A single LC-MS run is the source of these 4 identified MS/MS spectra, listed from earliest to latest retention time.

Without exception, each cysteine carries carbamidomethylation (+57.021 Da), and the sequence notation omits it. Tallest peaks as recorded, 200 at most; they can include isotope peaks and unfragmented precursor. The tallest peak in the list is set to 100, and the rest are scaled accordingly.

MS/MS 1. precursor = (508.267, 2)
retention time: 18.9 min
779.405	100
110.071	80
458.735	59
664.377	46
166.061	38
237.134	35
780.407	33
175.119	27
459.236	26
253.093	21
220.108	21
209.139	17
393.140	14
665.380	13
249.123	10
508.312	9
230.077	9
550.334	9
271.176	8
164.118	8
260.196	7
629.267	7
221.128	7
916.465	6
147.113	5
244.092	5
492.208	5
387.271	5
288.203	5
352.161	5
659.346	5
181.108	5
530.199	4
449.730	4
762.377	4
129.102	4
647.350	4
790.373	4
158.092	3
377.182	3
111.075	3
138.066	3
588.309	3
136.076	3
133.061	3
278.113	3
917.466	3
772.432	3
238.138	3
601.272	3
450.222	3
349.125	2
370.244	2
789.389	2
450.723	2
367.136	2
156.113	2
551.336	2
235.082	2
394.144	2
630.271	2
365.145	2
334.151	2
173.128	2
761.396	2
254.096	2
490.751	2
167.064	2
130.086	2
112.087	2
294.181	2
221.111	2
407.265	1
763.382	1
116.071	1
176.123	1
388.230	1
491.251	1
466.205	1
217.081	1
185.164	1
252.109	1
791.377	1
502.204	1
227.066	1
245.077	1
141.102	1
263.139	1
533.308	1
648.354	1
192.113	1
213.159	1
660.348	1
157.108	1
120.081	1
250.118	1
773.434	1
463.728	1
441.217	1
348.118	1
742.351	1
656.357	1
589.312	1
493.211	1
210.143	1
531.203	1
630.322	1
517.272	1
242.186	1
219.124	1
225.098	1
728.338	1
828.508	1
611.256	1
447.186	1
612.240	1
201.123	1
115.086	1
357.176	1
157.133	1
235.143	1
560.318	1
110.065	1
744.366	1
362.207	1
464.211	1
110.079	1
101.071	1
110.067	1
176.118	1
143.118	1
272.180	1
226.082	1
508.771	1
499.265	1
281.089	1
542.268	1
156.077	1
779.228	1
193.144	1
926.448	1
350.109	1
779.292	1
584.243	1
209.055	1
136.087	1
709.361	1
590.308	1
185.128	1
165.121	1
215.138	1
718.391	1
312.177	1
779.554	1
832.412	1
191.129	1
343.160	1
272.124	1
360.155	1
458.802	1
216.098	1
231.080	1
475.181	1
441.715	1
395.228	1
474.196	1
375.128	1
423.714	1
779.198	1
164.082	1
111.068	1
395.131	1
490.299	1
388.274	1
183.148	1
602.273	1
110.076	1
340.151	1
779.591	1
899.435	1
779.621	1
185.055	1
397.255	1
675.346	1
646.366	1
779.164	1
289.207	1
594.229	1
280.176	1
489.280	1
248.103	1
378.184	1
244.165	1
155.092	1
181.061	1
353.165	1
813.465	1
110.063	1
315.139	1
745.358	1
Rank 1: VHDNYVIR [confident]
Matched intensity: 68%
Bond coverage: 7 of 7
Assigned peaks:
| m/z | ion |
|---|---|
| 175.119 | y1 |
| 288.203 | y2 |
| 387.271 | y3 |
| 550.334 | y4 |
| 664.377 | y5 |
| 779.405 | y6 |
| 916.465 | y7 |
| 458.735 | y7++ |
| 237.134 | b2 |
| 352.161 | b3 |
| 466.205 | b4 |
| 629.267 | b5 |
| 315.139 | b5++ |
| 728.338 | b6 |
| 157.108 | y1-H2O |
| 158.092 | y1-NH3 |
| 271.176 | y2-NH3 |
| 370.244 | y3-NH3 |
| 533.308 | y4-NH3 |
| 647.350 | y5-NH3 |
| 761.396 | y6-H2O |
| 762.377 | y6-NH3 |
| 899.435 | y7-NH3 |
| 449.730 | y7-H2O++ |
| 450.222 | y7-NH3++ |
| 219.124 | b2-H2O |
| 334.151 | b3-H2O |
| 611.256 | b5-H2O |
| 612.240 | b5-NH3 |
| 209.139 | a2 |
| 601.272 | a5 |
| 499.265 | precursor-H2O++ |
| 185.164 | VI-CO internal |
| 213.159 | VI internal |
| 225.098 | HD-CO internal |
| 230.077 | DN internal |
| 235.143 | YV-CO internal |
| 250.118 | NY-CO internal |
| 253.093 | HD internal |
| 263.139 | YV internal |
| 278.113 | NY internal |
| 367.136 | HDN internal |
| 377.182 | NYV internal |
| 393.140 | DNY internal |
| 492.208 | DNYV internal |
| 530.199 | HDNY internal |
| 110.071 | imm. H |
| 112.087 | imm. R-NH3 |
| 136.076 | imm. Y |
| 176.123 | y1 isotope |
| 210.143 | a2 isotope |
| 231.080 | DN internal isotope |
| 238.138 | b2 isotope |
| 254.096 | HD internal isotope |
| 272.180 | y2-NH3 isotope |
| 289.207 | y2 isotope |
| 353.165 | b3 isotope |
| 378.184 | NYV internal isotope |
| 388.274 | y3 isotope |
| 394.144 | DNY internal isotope |
| 450.723 | y7-NH3++ isotope |
| 459.236 | y7++ isotope |
| 493.211 | DNYV internal isotope |
| 531.203 | HDNY internal isotope |
| 551.336 | y4 isotope |
| 602.273 | a5 isotope |
| 630.271 | b5 isotope |
| 648.354 | y5-NH3 isotope |
| 665.380 | y5 isotope |
| 763.382 | y6-NH3 isotope |
| 917.466 | y7 isotope |

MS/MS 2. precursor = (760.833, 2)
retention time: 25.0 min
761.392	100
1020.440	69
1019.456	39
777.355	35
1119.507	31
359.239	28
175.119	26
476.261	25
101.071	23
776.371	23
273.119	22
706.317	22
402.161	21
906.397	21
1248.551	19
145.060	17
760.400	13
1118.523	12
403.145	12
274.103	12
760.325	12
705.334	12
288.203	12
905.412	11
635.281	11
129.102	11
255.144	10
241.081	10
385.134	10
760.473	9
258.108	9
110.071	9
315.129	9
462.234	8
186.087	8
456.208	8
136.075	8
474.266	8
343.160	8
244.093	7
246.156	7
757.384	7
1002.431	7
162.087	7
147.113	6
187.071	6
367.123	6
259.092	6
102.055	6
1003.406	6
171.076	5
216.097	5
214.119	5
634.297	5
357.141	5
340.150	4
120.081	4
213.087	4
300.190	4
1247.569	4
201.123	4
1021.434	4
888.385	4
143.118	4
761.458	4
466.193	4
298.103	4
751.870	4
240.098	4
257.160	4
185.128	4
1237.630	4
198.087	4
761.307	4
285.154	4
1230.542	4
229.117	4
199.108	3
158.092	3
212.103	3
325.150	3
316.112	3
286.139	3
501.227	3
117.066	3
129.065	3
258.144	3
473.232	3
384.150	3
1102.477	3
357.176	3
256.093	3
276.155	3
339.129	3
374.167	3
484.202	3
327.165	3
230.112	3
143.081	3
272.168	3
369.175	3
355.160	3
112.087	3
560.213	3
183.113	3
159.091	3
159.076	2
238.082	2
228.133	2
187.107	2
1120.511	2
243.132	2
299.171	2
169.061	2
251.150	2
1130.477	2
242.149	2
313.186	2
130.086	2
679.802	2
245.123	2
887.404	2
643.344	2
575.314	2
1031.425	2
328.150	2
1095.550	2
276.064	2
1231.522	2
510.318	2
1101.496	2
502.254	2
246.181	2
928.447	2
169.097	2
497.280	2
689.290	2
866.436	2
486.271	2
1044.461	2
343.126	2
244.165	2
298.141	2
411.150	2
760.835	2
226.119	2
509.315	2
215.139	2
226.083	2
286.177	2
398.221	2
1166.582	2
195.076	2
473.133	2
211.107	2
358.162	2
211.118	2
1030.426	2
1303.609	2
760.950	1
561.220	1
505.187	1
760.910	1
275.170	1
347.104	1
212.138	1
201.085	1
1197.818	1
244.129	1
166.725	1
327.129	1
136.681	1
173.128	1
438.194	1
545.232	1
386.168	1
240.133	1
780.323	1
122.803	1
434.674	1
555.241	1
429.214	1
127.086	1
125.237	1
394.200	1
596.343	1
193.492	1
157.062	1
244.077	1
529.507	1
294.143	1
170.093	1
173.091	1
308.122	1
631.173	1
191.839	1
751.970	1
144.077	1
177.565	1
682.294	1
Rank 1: SGQEVN[+0.9840]EAACDIAR [confident]
Matched intensity: 36%
Bond coverage: 12 of 13
Assigned peaks:
| m/z | ion |
|---|---|
| 175.119 | y1 |
| 246.156 | y2 |
| 359.239 | y3 |
| 474.266 | y4 |
| 634.297 | y5 |
| 705.334 | y6 |
| 776.371 | y7 |
| 905.412 | y8 |
| 1020.440 | y9 |
| 1119.507 | y10 |
| 1248.551 | y11 |
| 145.060 | b2 |
| 273.119 | b3 |
| 402.161 | b4 |
| 501.227 | b5 |
| 158.092 | y1-NH3 |
| 887.404 | y8-H2O |
| 888.385 | y8-NH3 |
| 1002.431 | y9-H2O |
| 1003.406 | y9-NH3 |
| 1101.496 | y10-H2O |
| 1102.477 | y10-NH3 |
| 1230.542 | y11-H2O |
| 1231.522 | y11-NH3 |
| 679.802 | y12-H2O++ |
| 256.093 | b3-NH3 |
| 384.150 | b4-H2O |
| 385.134 | b4-NH3 |
| 484.202 | b5-NH3 |
| 117.066 | a2 |
| 245.123 | a3 |
| 374.167 | a4 |
| 473.232 | a5 |
| 760.835 | precursor++ |
| 298.103 | N[+0.9840]EA-H2O internal |
| 315.129 | GQE internal |
| 316.112 | N[+0.9840]EA internal |
| 357.176 | QEV internal |
| 101.071 | imm. Q |
| 102.055 | imm. E |
| 112.087 | imm. R-NH3 |
| 1021.434 | y9 isotope |
| 1120.511 | y10 isotope |

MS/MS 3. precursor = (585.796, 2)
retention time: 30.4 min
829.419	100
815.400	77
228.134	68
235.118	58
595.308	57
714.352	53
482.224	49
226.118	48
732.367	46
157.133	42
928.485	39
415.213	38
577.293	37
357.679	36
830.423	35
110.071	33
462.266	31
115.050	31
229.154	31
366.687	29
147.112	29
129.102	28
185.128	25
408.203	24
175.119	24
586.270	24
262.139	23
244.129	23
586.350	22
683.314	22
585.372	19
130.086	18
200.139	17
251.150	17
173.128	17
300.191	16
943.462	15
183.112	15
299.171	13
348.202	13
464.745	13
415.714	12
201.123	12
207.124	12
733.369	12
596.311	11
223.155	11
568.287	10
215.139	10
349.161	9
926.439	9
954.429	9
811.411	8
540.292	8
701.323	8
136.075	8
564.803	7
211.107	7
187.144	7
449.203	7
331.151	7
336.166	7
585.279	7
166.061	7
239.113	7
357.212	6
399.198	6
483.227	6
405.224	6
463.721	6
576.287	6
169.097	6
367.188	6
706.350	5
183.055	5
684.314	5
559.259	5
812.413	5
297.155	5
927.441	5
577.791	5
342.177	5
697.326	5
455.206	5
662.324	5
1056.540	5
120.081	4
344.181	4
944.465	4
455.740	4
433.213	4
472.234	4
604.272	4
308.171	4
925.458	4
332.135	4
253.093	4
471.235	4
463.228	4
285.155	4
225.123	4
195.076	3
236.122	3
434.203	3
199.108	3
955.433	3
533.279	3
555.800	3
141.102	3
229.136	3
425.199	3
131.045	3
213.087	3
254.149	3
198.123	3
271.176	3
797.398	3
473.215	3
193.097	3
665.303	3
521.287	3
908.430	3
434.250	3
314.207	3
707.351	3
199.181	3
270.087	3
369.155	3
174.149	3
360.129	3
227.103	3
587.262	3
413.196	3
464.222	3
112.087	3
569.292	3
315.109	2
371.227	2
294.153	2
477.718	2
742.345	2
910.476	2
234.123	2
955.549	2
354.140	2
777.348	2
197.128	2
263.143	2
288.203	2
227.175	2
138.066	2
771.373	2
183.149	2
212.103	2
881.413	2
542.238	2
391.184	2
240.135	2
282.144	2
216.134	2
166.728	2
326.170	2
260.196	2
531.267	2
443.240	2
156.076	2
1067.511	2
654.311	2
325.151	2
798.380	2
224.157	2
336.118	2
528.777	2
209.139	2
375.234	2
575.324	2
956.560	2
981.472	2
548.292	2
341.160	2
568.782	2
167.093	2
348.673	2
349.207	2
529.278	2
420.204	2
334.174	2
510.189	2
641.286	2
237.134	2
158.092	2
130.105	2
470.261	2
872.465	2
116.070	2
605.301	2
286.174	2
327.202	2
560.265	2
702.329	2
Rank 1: [+43.0058]-ALNPHIGYDK [confident]
Matched intensity: 54%
Bond coverage: 9 of 9
Assigned peaks:
| m/z | ion |
|---|---|
| 147.112 | y1 |
| 262.139 | y2 |
| 425.199 | y3 |
| 482.224 | y4 |
| 595.308 | y5 |
| 732.367 | y6 |
| 366.687 | y6++ |
| 829.419 | y7 |
| 415.213 | y7++ |
| 943.462 | y8 |
| 472.234 | y8++ |
| 1056.540 | y9 |
| 528.777 | y9++ |
| 115.050 | b1 |
| 228.134 | b2 |
| 342.177 | b3 |
| 576.287 | b5 |
| 129.102 | y1-H2O |
| 130.086 | y1-NH3 |
| 244.129 | y2-H2O |
| 714.352 | y6-H2O |
| 357.679 | y6-H2O++ |
| 811.411 | y7-H2O |
| 925.458 | y8-H2O |
| 926.439 | y8-NH3 |
| 463.228 | y8-H2O++ |
| 463.721 | y8-NH3++ |
| 325.151 | b3-NH3 |
| 559.259 | b5-NH3 |
| 200.139 | a2 |
| 548.292 | a5 |
| 207.124 | PH-CO internal |
| 212.103 | NP internal |
| 223.155 | HI-CO internal |
| 235.118 | PH internal |
| 251.150 | HI internal |
| 308.171 | HIG internal |
| 334.174 | IGY internal |
| 336.118 | GYD internal |
| 348.202 | PHI internal |
| 349.161 | NPH internal |
| 405.224 | PHIG internal |
| 449.203 | IGYD internal |
| 471.235 | HIGY internal |
| 568.287 | PHIGY internal |
| 683.314 | PHIGYD internal |
| 110.071 | imm. H |
| 136.075 | imm. Y |
| 130.105 | y1-H2O isotope |
| 224.157 | HI-CO internal isotope |
| 229.136 | b2 isotope |
| 236.122 | PH internal isotope |
| 263.143 | y2 isotope |
| 349.207 | PHI internal isotope |
| 367.188 | y6++ isotope |
| 415.714 | y7++ isotope |
| 464.222 | y8-NH3++ isotope |
| 483.227 | y4 isotope |
| 529.278 | y9++ isotope |
| 560.265 | b5-NH3 isotope |
| 569.292 | PHIGY internal isotope |
| 596.311 | y5 isotope |
| 684.314 | PHIGYD internal isotope |
| 733.369 | y6 isotope |
| 812.413 | y7-H2O isotope |
| 830.423 | y7 isotope |
| 927.441 | y8-NH3 isotope |
| 944.465 | y8 isotope |

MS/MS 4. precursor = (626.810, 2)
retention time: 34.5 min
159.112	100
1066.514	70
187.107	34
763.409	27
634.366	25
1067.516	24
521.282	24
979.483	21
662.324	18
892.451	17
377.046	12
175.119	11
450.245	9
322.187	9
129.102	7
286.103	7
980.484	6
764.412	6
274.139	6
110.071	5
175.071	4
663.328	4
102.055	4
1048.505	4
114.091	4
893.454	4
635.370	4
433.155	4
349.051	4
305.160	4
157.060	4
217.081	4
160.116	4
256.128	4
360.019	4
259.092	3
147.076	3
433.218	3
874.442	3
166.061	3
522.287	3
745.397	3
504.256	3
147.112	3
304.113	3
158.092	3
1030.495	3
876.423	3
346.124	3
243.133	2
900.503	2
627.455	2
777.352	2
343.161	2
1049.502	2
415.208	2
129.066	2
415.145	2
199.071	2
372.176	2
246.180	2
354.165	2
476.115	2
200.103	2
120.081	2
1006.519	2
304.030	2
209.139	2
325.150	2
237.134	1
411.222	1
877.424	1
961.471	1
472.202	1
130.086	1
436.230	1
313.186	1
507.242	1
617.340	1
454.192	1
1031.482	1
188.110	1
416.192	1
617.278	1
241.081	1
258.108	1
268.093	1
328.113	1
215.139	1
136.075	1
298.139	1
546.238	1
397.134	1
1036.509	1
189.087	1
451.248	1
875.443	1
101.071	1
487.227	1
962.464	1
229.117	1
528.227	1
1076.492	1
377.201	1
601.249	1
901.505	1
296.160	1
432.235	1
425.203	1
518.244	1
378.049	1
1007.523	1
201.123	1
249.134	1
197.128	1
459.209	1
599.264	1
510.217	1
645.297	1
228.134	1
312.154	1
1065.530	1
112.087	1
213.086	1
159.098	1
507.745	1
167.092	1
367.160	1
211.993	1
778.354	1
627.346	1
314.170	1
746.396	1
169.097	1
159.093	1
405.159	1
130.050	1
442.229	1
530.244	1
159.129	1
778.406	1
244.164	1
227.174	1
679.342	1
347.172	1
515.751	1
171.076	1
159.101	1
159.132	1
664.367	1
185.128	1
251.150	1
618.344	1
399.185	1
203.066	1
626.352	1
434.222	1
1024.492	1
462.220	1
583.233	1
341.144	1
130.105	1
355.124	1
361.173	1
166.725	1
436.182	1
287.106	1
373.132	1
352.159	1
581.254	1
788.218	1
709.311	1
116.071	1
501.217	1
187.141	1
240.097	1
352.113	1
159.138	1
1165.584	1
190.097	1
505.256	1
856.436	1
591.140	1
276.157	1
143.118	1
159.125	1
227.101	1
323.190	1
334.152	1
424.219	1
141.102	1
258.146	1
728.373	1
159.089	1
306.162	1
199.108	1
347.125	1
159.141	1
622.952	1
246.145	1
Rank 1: SVSSEQ[+0.9840]LAQFR [confident]
Matched intensity: 76%
Bond coverage: 10 of 10
Assigned peaks:
| m/z | ion |
|---|---|
| 175.119 | y1 |
| 322.187 | y2 |
| 450.245 | y3 |
| 521.282 | y4 |
| 634.366 | y5 |
| 763.409 | y6 |
| 892.451 | y7 |
| 979.483 | y8 |
| 1066.514 | y9 |
| 1165.584 | y10 |
| 187.107 | b2 |
| 274.139 | b3 |
| 361.173 | b4 |
| 158.092 | y1-NH3 |
| 305.160 | y2-NH3 |
| 432.235 | y3-H2O |
| 433.218 | y3-NH3 |
| 504.256 | y4-NH3 |
| 617.340 | y5-NH3 |
| 874.442 | y7-H2O |
| 961.471 | y8-H2O |
| 1048.505 | y9-H2O |
| 169.097 | b2-H2O |
| 256.128 | b3-H2O |
| 343.161 | b4-H2O |
| 472.202 | b5-H2O |
| 601.249 | b6-H2O |
| 159.112 | a2 |
| 246.145 | a3 |
| 147.076 | SS-CO internal |
| 157.060 | SS-H2O internal |
| 175.071 | SS internal |
| 185.128 | LA internal |
| 189.087 | SE-CO internal |
| 199.071 | SE-H2O internal |
| 200.103 | AQ internal |
| 215.139 | Q[+0.9840]L-CO internal |
| 217.081 | SE internal |
| 241.081 | EQ[+0.9840]-H2O internal |
| 243.133 | Q[+0.9840]L internal |
| 259.092 | EQ[+0.9840] internal |
| 286.103 | SSE-H2O internal |
| 304.113 | SSE internal |
| 313.186 | LAQ internal |
| 314.170 | Q[+0.9840]LA internal |
| 328.113 | SEQ[+0.9840]-H2O internal |
| 346.124 | SEQ[+0.9840] internal |
| 347.172 | AQF internal |
| 354.165 | EQ[+0.9840]L-H2O internal |
| 372.176 | EQ[+0.9840]L internal |
| 433.155 | SSEQ[+0.9840] internal |
| 442.229 | Q[+0.9840]LAQ internal |
| 459.209 | SEQ[+0.9840]L internal |
| 101.071 | imm. Q |
| 102.055 | imm. E |
| 112.087 | imm. R-NH3 |
| 120.081 | imm. F |
| 188.110 | b2 isotope |
| 287.106 | SSE-H2O internal isotope |
| 306.162 | y2-NH3 isotope |
| 323.190 | y2 isotope |
| 347.125 | SEQ[+0.9840] internal isotope |
| 434.222 | y3-NH3 isotope |
| 451.248 | y3 isotope |
| 505.256 | y4-NH3 isotope |
| 522.287 | y4 isotope |
| 618.344 | y5-NH3 isotope |
| 635.370 | y5 isotope |
| 764.412 | y6 isotope |
| 875.443 | y7-H2O isotope |
| 893.454 | y7 isotope |
| 980.484 | y8 isotope |
| 1049.502 | y9-H2O isotope |
| 1067.516 | y9 isotope |

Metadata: This sample is of Homo sapiens origin. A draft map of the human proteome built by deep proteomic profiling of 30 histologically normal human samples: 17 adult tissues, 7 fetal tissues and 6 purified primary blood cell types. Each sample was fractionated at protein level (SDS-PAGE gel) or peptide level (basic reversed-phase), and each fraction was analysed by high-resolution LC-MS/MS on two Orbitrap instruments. The sample: clinical group: histologically normal; time: adult; material: liver; extract: basic reversed-phase peptide fractionation; method: basic reversed-phase fractionation, LTQ Orbitrap Velos; fraction: 15. Ions fragmented via HCD.